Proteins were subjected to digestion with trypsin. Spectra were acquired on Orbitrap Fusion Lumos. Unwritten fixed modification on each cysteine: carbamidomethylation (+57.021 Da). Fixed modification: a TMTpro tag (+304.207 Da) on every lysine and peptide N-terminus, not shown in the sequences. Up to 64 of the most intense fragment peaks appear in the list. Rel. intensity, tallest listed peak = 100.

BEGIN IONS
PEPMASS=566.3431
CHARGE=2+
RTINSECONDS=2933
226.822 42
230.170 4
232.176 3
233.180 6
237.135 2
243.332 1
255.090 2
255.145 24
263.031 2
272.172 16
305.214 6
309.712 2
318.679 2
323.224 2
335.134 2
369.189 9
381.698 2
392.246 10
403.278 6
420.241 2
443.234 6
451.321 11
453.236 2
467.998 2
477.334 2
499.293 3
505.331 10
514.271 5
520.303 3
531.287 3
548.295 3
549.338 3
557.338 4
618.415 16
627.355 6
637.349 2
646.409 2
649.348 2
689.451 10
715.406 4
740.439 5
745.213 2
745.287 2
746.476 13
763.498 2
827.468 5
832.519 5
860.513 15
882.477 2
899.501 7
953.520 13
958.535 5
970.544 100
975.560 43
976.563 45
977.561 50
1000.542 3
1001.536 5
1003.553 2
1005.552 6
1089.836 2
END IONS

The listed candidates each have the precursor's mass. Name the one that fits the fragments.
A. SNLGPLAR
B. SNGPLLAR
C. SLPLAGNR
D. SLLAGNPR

Answer: D
The b and y ion matches total 2 for A, 2 for B, 4 for C and 11 for D.

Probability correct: 0.99
Peaks accounted for: 255.15 = y2-17, 272.17 = y2, 305.21 = whole tag, 369.19 = y3-17, 392.25 = b1, 443.23 = y4, 477.33 = a2, 505.33 = b2, 514.27 = y5, 557.34 = parent-18(2+), 618.42 = b3, 627.36 = y6, 689.45 = b4, 740.44 = y7, 746.48 = b5, 832.52 = a6, 860.51 = b6